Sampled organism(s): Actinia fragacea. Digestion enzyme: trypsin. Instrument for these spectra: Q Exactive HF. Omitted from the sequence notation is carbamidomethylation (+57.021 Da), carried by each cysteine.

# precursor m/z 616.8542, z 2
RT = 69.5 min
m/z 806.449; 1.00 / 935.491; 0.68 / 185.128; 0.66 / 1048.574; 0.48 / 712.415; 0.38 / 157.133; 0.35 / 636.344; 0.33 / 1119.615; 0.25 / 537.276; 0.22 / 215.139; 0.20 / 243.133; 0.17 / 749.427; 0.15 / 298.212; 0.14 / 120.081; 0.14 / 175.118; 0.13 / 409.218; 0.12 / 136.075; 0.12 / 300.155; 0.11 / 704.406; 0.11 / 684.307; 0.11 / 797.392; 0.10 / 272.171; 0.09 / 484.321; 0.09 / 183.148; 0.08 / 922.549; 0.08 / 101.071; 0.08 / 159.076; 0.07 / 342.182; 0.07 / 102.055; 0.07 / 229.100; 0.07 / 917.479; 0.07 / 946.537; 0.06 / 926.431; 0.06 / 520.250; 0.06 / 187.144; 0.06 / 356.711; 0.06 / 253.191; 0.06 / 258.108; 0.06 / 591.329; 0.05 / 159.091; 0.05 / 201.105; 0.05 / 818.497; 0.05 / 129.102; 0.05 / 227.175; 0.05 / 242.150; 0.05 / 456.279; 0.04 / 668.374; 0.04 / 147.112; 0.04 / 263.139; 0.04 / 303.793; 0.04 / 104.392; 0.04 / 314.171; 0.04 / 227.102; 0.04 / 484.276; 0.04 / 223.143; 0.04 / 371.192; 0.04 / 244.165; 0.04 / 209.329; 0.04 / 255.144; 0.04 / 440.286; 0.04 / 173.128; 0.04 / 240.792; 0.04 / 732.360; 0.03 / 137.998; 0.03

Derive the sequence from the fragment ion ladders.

The precursor is at m/z 616.8542, its charge is 2+, and its neutral mass is 1231.694 Da.

Starting from water plus a proton (19.018), the y series reads from the C-terminus:
y1 175.118: +156.100 = R
y3 409.218: +234.100 = a mass that would fit A + Y, or F + S, or H + P
y4 537.276: +128.058 = Q
y5 636.344: +99.068 = V
y6 749.427: +113.083 = L/I
y7 806.449: +57.022 = G
y8 935.491: +129.042 = E
y9 1048.574: +113.083 = L/I
y10 1119.615: +71.041 = A
Going from the last y ion to the whole peptide (MH+): 113.09 = L/I

Stepping through the b ions from the N-terminus, beginning from a proton (1.007):
b2 185.128: +184.121 = a mass that would fit A + L/I
b3 298.212: +113.084 = L/I
b? 484.276: +186.064 = a mass that would fit W, or A + D, or E + G

That gives LALEGLVQ<gap 234.100>R; these steps do not settle the rest. Leu and Ile weigh the same, so both are written L.

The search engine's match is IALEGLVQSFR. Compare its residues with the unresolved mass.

SF weighs 234.100, for the gap of 234.100.
The whole peptide comes to 1231.692 Da, against 1231.694 measured.

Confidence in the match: 99%
Marked peaks: 101.071 is Imm-Q, 102.055 is Imm-E, 120.081 is Imm-F, 157.133 is a(2), 175.118 is y(1), 185.128 is b(2), 215.139 is internal LE-CO, 243.133 is internal LE, 298.212 is b(3), 300.155 is internal LEG, 314.171 is internal ALE, 371.192 is internal ALEG, 409.218 is y(3), 456.279 is a(5), 484.276 is b(5), 520.250 is y(4)-NH3, 537.276 is y(4), 636.344 is y(5), 749.427 is y(6), 806.449 is y(7), 917.479 is y(8)-H2O, 935.491 is y(8), 1048.574 is y(9), 1119.615 is y(10)